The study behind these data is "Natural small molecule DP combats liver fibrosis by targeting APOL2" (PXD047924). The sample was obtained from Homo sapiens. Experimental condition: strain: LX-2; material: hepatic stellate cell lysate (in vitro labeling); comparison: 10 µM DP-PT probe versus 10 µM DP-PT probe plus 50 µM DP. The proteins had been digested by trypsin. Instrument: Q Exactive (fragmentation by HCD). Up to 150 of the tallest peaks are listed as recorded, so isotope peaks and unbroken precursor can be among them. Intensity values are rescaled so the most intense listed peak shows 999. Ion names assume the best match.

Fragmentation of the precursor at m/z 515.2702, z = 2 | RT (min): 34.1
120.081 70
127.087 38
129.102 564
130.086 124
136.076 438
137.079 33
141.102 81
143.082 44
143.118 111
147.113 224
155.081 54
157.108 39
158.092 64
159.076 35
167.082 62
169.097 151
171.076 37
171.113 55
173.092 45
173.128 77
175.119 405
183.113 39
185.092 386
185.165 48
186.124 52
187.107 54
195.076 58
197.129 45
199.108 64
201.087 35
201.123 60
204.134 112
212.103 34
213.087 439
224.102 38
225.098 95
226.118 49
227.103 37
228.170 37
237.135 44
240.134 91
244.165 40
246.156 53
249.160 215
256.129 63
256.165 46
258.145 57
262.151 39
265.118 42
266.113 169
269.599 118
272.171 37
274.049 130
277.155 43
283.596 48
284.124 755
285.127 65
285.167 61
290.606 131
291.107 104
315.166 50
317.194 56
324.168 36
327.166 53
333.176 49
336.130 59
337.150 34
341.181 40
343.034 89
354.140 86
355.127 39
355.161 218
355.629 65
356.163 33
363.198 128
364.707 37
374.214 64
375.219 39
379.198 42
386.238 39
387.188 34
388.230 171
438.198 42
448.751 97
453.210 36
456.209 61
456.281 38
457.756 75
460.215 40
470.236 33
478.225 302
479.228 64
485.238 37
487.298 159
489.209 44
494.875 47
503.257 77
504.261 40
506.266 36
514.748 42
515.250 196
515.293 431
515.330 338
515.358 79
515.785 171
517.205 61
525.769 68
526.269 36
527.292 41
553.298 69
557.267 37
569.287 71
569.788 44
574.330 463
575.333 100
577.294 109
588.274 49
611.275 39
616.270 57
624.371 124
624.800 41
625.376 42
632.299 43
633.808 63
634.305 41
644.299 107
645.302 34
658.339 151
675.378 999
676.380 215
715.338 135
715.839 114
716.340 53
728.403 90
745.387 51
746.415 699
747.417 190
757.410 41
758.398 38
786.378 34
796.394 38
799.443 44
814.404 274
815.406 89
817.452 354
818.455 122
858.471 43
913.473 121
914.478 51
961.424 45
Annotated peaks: 175.119 -> y_1 +R, 246.156 -> y_2 +A, 317.194 -> y_3 +A, 388.230 -> y_4 +A, 487.298 -> y_5 +V, 574.330 -> y_6 +S, 675.378 -> y_7 +T, 746.415 -> y_8 +A, 817.452 -> y_9 +A, 457.756 -> y_10^2+ +P, 213.087 -> b_2 +DP, 284.124 -> b_3 +A, 355.161 -> b_4 +A, 456.209 -> b_5 +T, 157.108 -> y_1-H2O, 158.092 -> y_1-NH3, 728.403 -> y_8-H2O, 364.707 -> y_8-H2O^2+, 799.443 -> y_9-H2O, 448.751 -> y_10-H2O^2+, 195.076 -> b_2-H2O, 266.113 -> b_3-H2O, 337.150 -> b_4-H2O, 438.198 -> b_5-H2O, 185.092 -> a_2, 256.129 -> a_3, 327.166 -> a_4, 506.266 -> p-H2O^2+, 141.102 -> internal PA-CO, 143.082 -> internal AA, 143.118 -> internal VA-CO, 155.081 -> internal AT-H2O, 169.097 -> internal PA, 171.113 -> internal VA, 173.092 -> internal AT, 187.107 -> internal SV, 240.134 -> internal PAA, 258.145 -> internal SVA, 341.181 -> internal PAAT, 285.127 -> b_3 13C, 356.163 -> b_4 13C, 575.333 -> y_6 13C, 676.380 -> y_7 13C, 747.417 -> y_8 13C, 818.455 -> y_9 13C
Candidate peptides:
#1 DPAATSVAAAR, confident
Modified residues: none | Calculated mass: 1028.5251 Da | Error: +0.8 ppm | Bond coverage: 10 of 10 | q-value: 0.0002 | Neutral mass: 1028.526 Da | Stretches of unproven order: none